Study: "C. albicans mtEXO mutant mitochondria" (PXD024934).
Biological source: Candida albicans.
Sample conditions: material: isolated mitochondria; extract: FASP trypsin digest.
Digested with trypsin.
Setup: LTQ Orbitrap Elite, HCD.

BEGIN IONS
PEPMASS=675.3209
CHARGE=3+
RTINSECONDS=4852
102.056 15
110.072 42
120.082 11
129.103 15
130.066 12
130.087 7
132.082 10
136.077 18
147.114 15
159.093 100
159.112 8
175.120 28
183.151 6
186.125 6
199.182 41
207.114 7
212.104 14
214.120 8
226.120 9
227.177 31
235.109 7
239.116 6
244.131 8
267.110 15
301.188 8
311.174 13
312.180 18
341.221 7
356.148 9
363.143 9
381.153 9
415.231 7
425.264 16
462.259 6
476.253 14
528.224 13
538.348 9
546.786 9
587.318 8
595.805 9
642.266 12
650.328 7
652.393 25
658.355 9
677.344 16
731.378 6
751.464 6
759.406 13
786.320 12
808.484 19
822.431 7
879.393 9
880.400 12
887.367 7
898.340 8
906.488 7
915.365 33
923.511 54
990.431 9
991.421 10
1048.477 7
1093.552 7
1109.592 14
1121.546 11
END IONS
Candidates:
- HENFNSGEWN(deam)GVNLLHR [0.99]
Precursor mass error: +5.5 ppm
Share of listed intensity explained: 65%
Bond coverage: 14 of 16
From protein: NADH-ubiquinone oxidoreductase 78 kDa subunit, mitochondrial (CAALFM_CR10140WA, A0A1D8PU51)
Position in protein: 495-511
Species: Candida albicans
Identified fragments: imm. E (102.06), imm. H (110.07), imm. F (120.08), imm. W (159.09), y1 (175.12), int. VN-CO (186.13), int. LL-CO (199.18), int. VN (214.12), int. LL (227.18), a2 (239.12), b2 (267.11), y2 (312.18), int. NLL (341.22), b6-H2O^2+ (356.15), b3-H2O (363.14), b3 (381.15), y3 (425.26), y8^2+ (462.26), b4 (528.22), y4 (538.35), y9-NH3^2+ (546.79), b5 (642.27), y5 (652.39), y6 (751.46), b7 (786.32), y7 (808.48), a8 (887.37), b8-NH3 (898.34), y8-NH3 (906.49), b8 (915.37), y8 (923.51), y9 (1109.59)